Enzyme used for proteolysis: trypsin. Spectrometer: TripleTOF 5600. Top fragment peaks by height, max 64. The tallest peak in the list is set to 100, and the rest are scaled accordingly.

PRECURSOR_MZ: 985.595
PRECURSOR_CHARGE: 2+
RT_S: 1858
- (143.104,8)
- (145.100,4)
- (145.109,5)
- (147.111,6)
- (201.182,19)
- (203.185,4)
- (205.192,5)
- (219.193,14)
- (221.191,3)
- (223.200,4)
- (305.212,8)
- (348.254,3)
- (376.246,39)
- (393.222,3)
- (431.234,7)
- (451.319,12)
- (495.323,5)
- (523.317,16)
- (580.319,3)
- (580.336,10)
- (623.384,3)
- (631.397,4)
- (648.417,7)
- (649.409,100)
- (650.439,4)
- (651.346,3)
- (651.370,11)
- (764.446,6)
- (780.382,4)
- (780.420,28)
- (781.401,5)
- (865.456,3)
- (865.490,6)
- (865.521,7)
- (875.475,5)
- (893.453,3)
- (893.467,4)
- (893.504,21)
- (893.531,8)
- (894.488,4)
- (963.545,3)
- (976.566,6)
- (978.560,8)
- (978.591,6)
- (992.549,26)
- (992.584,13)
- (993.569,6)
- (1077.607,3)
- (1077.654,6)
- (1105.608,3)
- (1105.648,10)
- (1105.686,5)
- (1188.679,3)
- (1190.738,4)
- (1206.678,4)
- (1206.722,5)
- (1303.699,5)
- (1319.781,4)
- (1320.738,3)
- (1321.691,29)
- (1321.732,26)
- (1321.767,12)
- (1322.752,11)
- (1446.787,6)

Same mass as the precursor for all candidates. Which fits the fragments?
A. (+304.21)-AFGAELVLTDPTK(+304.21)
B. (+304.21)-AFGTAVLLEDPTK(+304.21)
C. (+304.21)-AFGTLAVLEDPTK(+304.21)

Selected: A, (+304.21)-AFGAELVLTDPTK(+304.21). The b and y ions that match come to 18 for A, 10 for B and 12 for C.

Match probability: 99%
Matched peaks:
m/z 305.212: intact tag
m/z 348.254: a1
m/z 376.246: b1
m/z 451.319: y1
m/z 495.323: a2
m/z 523.317: b2
m/z 580.336: b3
m/z 623.384: a4
m/z 631.397: y3-H2O
m/z 649.409: y3
m/z 651.370: b4
m/z 764.446: y4
m/z 780.420: b5
m/z 865.490: y5
m/z 893.504: b6
m/z 976.566: precursor-H2O++
m/z 978.591: y6
m/z 992.584: b7
m/z 1077.654: y7
m/z 1105.648: b8
m/z 1188.679: b9-H2O
m/z 1190.738: y8
m/z 1206.722: b9
m/z 1303.699: b10-H2O
m/z 1319.781: y9
m/z 1321.732: b10